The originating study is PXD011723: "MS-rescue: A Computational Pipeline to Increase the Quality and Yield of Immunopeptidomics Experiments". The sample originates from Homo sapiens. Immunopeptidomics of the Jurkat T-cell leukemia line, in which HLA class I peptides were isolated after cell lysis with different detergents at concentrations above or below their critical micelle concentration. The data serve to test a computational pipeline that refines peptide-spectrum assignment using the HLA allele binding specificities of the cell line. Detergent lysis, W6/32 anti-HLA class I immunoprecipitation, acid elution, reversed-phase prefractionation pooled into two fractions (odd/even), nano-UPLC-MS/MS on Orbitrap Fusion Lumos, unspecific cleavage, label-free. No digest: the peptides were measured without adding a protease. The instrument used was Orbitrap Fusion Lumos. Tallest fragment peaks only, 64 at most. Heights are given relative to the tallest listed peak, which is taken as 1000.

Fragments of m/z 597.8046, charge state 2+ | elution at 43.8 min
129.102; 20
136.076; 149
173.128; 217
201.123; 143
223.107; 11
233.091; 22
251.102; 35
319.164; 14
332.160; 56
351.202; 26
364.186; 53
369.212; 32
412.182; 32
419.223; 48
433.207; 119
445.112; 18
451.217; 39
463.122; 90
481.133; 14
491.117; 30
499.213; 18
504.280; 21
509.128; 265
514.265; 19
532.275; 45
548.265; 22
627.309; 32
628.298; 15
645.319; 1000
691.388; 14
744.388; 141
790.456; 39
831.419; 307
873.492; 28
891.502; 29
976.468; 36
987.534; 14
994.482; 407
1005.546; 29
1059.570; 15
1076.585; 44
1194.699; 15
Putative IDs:
- SLYSVPEGQSK	0.99
Mods: none
Molecular formula: C52H83N13O19
Calculated monoisotopic mass: 1193.5928 Da
Error: +1.5 ppm
Intensity explained: 78%
Bonds covered: 6 of 10
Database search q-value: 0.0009
Protein match: MICOS complex subunit MIC26 (APOO, Q9BUR5)
Position in protein: 41-51
Taxon: Homo sapiens
Precursor neutral mass: 1193.595 Da
Order not shown by the fragments: S1-L2, G8-K11
Assigned peaks: {"y(6)": 645.319, "y(9)": 994.482, "y(8)": 831.419, "a(2)": 173.128, "imm(Y)": 136.076, "b(2)": 201.123, "y(7)": 744.388, "b(4)-H2O": 433.207, "b(3)": 364.186, "y(4)": 419.223, "b(5)-H2O": 532.275, "b(4)": 451.217, "y(9)-H2O": 976.468, "internal YS": 251.102, "y(6)-H2O": 627.309, "internal PEGQ": 412.182, "y(5)": 548.265, "internal YS-H2O": 233.091, "y(1)-H2O": 129.102, "internal PEGQS": 499.213, "y(6)-NH3": 628.298, "internal YS-CO": 223.107}